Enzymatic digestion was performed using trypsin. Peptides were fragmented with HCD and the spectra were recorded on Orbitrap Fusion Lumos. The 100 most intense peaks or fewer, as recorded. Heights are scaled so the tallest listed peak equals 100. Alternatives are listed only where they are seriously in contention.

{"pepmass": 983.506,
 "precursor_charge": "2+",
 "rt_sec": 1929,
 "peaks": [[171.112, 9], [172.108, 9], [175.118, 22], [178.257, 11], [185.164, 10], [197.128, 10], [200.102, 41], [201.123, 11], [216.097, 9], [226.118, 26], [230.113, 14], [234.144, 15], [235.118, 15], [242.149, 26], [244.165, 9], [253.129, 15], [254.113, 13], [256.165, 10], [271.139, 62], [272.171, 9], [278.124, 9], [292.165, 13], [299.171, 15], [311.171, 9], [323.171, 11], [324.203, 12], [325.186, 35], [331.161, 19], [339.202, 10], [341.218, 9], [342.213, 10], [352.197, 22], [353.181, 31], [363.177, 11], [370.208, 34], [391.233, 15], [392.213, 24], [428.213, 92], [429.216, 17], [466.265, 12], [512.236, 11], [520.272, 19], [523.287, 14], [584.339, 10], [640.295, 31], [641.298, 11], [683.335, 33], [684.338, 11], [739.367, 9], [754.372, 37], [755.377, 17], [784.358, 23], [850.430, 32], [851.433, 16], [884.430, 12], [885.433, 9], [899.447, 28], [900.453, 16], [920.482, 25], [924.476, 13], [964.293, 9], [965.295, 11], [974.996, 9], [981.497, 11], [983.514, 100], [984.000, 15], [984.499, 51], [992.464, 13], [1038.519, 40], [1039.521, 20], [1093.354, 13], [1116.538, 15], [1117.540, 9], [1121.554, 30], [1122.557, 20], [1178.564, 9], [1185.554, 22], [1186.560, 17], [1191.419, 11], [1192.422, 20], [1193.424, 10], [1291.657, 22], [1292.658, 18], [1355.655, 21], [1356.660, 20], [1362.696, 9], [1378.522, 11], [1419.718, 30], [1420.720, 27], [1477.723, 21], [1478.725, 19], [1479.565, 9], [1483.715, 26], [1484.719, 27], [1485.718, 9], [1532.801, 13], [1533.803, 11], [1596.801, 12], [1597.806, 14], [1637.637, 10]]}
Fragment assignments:
y2	234.144
y4	392.213
y5	520.272
y6	683.335
y7	754.372
y9	924.476
y10	981.497
y11	1038.519
y12	1185.554
y14	1355.655
y16	1483.715
y17	1596.801
b2	200.102
b3	271.139
b4	370.208
y8-NH3	850.430
y12-CH4SO	1121.554
y14-CH4SO	1291.657
y15-CH4SO	1362.696
y16-CH4SO	1419.718
y17-CH4SO	1532.801
b3-H2O	253.129
b3-NH3	254.113
b4-H2O	352.197
b4-NH3	353.181
b5-NH3	466.265
b6-NH3	523.287
a2	172.108
a4	342.213
p-NH3 2+	974.996
int AAV	242.149
int LGAG	299.171
int AVLG	341.218
y6 isotope	684.338
y7 isotope	755.377
y8-NH3 isotope	851.433
y11 isotope	1039.521
y12-CH4SO isotope	1122.557
y12 isotope	1186.560
y14-CH4SO isotope	1292.658
y14 isotope	1356.660
y16-CH4SO isotope	1420.720
y16 isotope	1484.719
y16 2nd isotope	1485.718
y17-CH4SO isotope	1533.803
y17 isotope	1597.806
Top hit: QAAVLGAGIM[Oxidation]GGGIAYQSASK
Conf.: 0.99
Monoisotopic mass: 1964.9990 Da
Share of listed intensity explained: 50%
Neutral mass: 1964.997 Da